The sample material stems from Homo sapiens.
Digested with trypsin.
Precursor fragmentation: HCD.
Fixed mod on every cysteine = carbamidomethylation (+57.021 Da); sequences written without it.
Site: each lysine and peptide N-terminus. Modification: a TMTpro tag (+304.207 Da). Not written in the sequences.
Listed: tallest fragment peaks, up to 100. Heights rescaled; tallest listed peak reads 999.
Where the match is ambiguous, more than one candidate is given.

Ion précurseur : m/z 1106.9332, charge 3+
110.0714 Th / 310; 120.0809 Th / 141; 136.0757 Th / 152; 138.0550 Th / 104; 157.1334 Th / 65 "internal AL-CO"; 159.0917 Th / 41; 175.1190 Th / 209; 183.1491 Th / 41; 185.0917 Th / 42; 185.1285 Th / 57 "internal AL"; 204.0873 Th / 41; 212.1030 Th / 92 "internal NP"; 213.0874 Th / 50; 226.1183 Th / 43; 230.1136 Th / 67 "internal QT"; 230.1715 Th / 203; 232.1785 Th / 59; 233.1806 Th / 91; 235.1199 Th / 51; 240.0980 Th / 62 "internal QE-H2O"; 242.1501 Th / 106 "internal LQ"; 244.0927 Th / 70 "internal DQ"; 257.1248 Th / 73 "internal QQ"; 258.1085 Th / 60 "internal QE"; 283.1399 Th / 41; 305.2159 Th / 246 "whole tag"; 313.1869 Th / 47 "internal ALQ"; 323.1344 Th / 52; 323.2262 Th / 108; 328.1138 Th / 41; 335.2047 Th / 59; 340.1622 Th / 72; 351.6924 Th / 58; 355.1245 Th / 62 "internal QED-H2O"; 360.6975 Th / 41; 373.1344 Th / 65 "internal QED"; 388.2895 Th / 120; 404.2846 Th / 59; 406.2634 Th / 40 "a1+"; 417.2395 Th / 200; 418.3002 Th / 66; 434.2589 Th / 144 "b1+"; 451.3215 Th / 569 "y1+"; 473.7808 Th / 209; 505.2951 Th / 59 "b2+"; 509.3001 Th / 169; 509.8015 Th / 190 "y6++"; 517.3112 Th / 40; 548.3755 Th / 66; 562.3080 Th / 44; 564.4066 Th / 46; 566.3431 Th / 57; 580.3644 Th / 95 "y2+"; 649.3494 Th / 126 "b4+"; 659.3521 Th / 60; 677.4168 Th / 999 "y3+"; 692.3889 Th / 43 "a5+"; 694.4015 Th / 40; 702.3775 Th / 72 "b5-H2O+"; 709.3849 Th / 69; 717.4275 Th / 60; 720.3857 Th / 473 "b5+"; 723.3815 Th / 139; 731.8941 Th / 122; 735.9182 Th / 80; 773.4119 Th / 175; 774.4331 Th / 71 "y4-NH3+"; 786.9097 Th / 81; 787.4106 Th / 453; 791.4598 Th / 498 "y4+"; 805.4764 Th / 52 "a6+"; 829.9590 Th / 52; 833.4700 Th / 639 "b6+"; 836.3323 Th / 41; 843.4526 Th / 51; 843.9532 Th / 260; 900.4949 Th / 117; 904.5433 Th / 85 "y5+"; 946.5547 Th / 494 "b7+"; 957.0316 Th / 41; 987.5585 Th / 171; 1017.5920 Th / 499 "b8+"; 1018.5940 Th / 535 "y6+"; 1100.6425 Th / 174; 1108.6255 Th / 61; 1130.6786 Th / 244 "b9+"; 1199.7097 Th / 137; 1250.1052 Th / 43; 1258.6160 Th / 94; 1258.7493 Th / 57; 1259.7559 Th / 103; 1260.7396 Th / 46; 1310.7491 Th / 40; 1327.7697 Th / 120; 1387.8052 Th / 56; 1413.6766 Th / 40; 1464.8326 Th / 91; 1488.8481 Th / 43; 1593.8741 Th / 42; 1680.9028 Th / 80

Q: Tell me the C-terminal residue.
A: K = lysine.

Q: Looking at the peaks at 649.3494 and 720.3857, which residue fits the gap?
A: The gap equals 71.0363 and corresponds to alanine (A), which has a residue mass of 71.0371.

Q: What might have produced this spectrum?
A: EAGSALLALQQTALQEDQENINPEK
P(correct): 99%
Competing matches: none close